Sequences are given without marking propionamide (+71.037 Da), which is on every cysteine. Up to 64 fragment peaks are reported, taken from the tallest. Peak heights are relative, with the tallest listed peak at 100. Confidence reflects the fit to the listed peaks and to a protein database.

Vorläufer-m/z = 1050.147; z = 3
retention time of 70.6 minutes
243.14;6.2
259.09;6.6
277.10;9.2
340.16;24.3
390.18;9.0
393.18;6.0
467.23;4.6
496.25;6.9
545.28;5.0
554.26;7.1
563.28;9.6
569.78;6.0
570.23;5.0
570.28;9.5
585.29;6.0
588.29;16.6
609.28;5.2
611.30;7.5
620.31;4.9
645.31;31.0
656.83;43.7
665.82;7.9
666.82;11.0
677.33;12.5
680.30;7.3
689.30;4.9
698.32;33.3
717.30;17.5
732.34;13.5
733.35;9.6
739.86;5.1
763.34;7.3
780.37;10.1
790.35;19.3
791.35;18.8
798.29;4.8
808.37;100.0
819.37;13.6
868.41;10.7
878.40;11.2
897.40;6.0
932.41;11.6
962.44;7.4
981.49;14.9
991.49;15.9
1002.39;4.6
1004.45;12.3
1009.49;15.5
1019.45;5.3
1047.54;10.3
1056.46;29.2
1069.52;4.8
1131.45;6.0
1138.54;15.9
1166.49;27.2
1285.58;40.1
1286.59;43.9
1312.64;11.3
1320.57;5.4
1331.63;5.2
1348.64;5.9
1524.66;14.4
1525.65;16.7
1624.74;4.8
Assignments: {"y2 +EE": 277.10, "y3 +I": 390.18, "y5 +PT": 588.29, "y6 +G": 645.31, "y7 +S": 732.34, "y8 +S": 819.37, "y11 +GGA": 1004.45, "y14 +PPS": 1285.58, "y19": 1624.74, "b5": 563.28, "b6 +G": 620.31, "b7 +G": 677.33, "b8 +M": 808.37, "b10 +PG": 962.44, "b11 +G": 1019.45, "b12 +M[Oxidation]": 1166.49, "b14 +PG": 1320.57, "b16 +GF": 1524.66, "y2-H2O": 259.09, "y5-H2O": 570.28, "b5-H2O": 545.28, "b8-H2O": 790.35, "b8-NH3": 791.35, "a8": 780.37, "IE internal": 243.14, "PGGGA internal": 340.16, "y14 isotope": 1286.59, "b16 isotope": 1525.65}
Proposed sequence: LYQSAGGMPGGM[Oxidation]PGGFPGGGAPPSGGASSGPTIEE 75% / LYQSAGGMPGGMP[Oxidation]GGFPGGGAPPSGGASSGPTIEE 15% / LYQSAGGMP[Oxidation]GGMPGGFPGGGAPPSGGASSGPTIEE 10%
Source protein: Heat shock cognate 71 kDa protein (HSPA8, P11142)
Position in protein: 610-644
Species: Homo sapiens
Precursor neutral mass: 3147.419 Da

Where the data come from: Species sampled: Homo sapiens. Experimental condition: material: cerebral cortex; clinical group: Alzheimer disease; extract: sarkosyl-insoluble fraction. Enzymatic digestion was performed using trypsin. The data come from timsTOF Pro.